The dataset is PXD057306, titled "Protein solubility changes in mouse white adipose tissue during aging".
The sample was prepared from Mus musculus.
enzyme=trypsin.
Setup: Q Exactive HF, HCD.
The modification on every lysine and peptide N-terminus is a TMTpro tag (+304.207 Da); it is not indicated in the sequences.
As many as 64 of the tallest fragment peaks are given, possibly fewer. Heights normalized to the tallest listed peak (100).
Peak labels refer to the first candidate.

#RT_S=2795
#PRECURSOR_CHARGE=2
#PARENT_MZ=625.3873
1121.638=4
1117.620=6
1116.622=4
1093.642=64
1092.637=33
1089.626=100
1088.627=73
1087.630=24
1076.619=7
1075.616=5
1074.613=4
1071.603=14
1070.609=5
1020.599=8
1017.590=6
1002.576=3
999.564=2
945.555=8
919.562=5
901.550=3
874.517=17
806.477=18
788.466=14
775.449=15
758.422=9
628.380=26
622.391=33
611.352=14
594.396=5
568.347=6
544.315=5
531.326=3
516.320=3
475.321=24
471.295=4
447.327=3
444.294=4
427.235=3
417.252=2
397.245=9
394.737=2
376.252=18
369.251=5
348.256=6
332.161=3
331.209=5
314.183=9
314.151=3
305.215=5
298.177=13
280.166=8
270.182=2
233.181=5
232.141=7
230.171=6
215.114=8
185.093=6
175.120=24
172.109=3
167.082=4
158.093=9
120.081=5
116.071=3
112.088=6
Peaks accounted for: -
Proposed peptide: no confident match
Measured neutral mass: 1248.760 Da